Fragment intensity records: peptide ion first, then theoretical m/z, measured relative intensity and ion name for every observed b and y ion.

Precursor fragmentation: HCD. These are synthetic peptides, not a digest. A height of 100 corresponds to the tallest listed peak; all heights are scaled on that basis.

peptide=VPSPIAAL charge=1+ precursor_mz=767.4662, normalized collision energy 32
(132.102 4) = y(1)+
(197.128 36) = b(2)+
(203.139 6) = y(2)+
(274.176 14) = y(3)+
(284.160 38) = b(3)+
(381.213 20) = b(4)+
(387.260 5) = y(4)+
(484.313 100) = y(5)+
(494.297 45) = b(5)+
(565.334 40) = b(6)+
(571.345 13) = y(6)+
(636.372 26) = b(7)+
(668.398 30) = y(7)+

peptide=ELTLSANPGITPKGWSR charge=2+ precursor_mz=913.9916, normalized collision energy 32
(175.119 12) = y(1)+
(243.134 13) = b(2)+
(262.151 6) = y(2)+
(344.182 21) = b(3)+
(448.230 3) = y(3)+
(457.266 4) = b(4)+
(505.252 11) = y(4)+
(544.298 4) = b(5)+
(549.806 20) = y(10)++
(606.828 7) = y(11)++
(615.335 3) = b(6)+
(633.347 2) = y(5)+
(642.346 3) = y(12)++
(685.862 5) = y(13)++
(729.378 3) = b(7)+
(730.399 35) = y(6)+
(742.404 4) = y(14)++
(792.928 3) = y(15)++
(831.447 26) = y(7)+
(883.452 2) = b(9)+
(944.531 6) = y(8)+
(1001.553 12) = y(9)+
(1098.605 100) = y(10)+
(1194.636 2) = b(12)+
(1212.648 30) = y(11)+
(1283.686 19) = y(12)+
(1370.718 26) = y(13)+
(1483.802 5) = y(14)+
(1584.849 2) = y(15)+
(1652.864 1) = b(16)+

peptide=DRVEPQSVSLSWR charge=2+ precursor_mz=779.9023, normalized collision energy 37
(175.119 44) = y(1)+
(272.135 22) = b(2)+
(361.198 7) = y(2)+
(371.204 5) = b(3)+
(406.698 5) = b(7)++
(448.230 7) = y(3)+
(499.749 2) = b(9)++
(500.246 44) = b(4)+
(530.283 10) = y(9)++
(561.314 5) = y(4)+
(648.346 17) = y(5)+
(722.389 100) = y(12)++
(725.358 10) = b(6)+
(747.415 10) = y(6)+
(812.390 10) = b(7)+
(834.447 20) = y(7)+
(911.458 7) = b(8)+
(962.505 7) = y(8)+
(998.490 10) = b(9)+
(1059.558 93) = y(9)+
(1111.574 7) = b(10)+
(1188.601 17) = y(10)+
(1198.606 12) = b(11)+
(1287.669 17) = y(11)+
(1384.686 2) = b(12)+

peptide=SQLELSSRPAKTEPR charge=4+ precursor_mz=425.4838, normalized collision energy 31
(175.119 5) = y(1)+
(216.098 30) = b(2)+
(251.635 1) = y(4)++
(272.172 59) = y(2)+
(329.182 2) = b(3)+
(376.876 4) = y(10)+++
(399.727 4) = y(7)++
(401.214 4) = y(3)+
(414.570 7) = y(11)+++
(457.584 2) = y(12)+++
(477.778 2) = y(8)++
(495.279 3) = y(13)+++
(502.262 12) = y(4)+
(521.294 14) = y(9)++
(564.810 75) = y(10)++
(621.352 100) = y(11)++
(630.357 2) = y(5)+
(685.873 42) = y(12)++
(798.447 5) = y(7)+

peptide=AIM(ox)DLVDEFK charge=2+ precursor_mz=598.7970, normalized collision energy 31
(147.113 68) = y(1)+
(185.128 75) = b(2)+
(294.181 59) = y(2)+
(332.164 19) = b(3)+
(423.224 22) = y(3)+
(447.191 22) = b(4)+
(506.736 30) = y(8)++
(538.251 65) = y(4)+
(560.275 11) = b(5)+
(563.278 14) = y(9)++
(637.319 78) = y(5)+
(750.403 51) = y(6)+
(865.430 89) = y(7)+
(1012.466 100) = y(8)+

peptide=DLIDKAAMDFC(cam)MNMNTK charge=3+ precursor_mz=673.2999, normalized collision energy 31
(147.113 29) = y(1)+
(229.118 90) = b(2)+
(248.160 23) = y(2)+
(362.203 37) = y(3)+
(449.683 21) = y(7)++
(493.244 30) = y(4)+
(607.287 83) = y(5)+
(656.361 18) = b(6)+
(727.398 32) = b(7)+
(738.327 100) = y(6)+
(781.335 11) = y(13)++
(838.849 28) = y(14)++
(858.439 27) = b(8)+
(895.391 36) = y(15)++
(898.358 77) = y(7)+
(973.466 86) = b(9)+
(1045.426 22) = y(8)+
(1120.534 20) = b(10)+
(1160.453 19) = y(9)+
(1291.494 8) = y(10)+
(1362.531 6) = y(11)+
(1433.568 6) = y(12)+

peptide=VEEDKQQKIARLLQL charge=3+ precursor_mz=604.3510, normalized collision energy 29
(132.102 13) = y(1)+
(229.118 44) = b(2)+
(260.160 4) = y(2)+
(358.161 4) = b(3)+
(477.827 3) = y(8)++
(642.430 5) = y(5)+
(669.933 18) = y(11)++
(713.467 27) = y(6)+
(719.904 4) = b(12)++
(727.446 25) = y(12)++
(729.341 4) = b(6)+
(776.446 23) = b(13)++
(791.967 100) = y(13)++
(826.551 29) = y(7)+
(840.476 27) = b(14)++
(856.489 78) = y(14)++
(954.646 9) = y(8)+
(1082.704 4) = y(9)+

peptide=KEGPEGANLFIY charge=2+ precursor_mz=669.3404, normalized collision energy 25
(182.081 20) = y(1)+
(295.165 42) = y(2)+
(392.185 2) = b(8)++
(442.234 3) = y(3)+
(448.727 23) = b(9)++
(522.261 37) = b(10)++
(541.262 4) = b(5)+
(578.803 22) = b(11)++
(598.283 1) = b(6)+
(669.320 11) = b(7)+
(783.363 7) = b(8)+
(896.447 37) = b(9)+
(1043.516 100) = b(10)+
(1156.600 18) = b(11)+

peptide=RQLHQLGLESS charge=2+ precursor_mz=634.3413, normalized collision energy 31
(106.050 4) = y(1)+
(193.082 11) = y(2)+
(285.167 3) = b(2)+
(322.124 5) = y(3)+
(332.188 32) = b(5)++
(388.730 15) = b(6)++
(398.251 11) = b(3)+
(417.241 100) = b(7)++
(473.783 33) = b(8)++
(492.230 2) = y(5)+
(535.310 31) = b(4)+
(538.304 82) = b(9)++
(581.820 29) = b(10)++
(605.314 5) = y(6)+
(663.369 22) = b(5)+
(733.373 4) = y(7)+
(776.453 19) = b(6)+
(833.474 14) = b(7)+
(870.432 4) = y(8)+
(946.558 12) = b(8)+
(1075.601 6) = b(9)+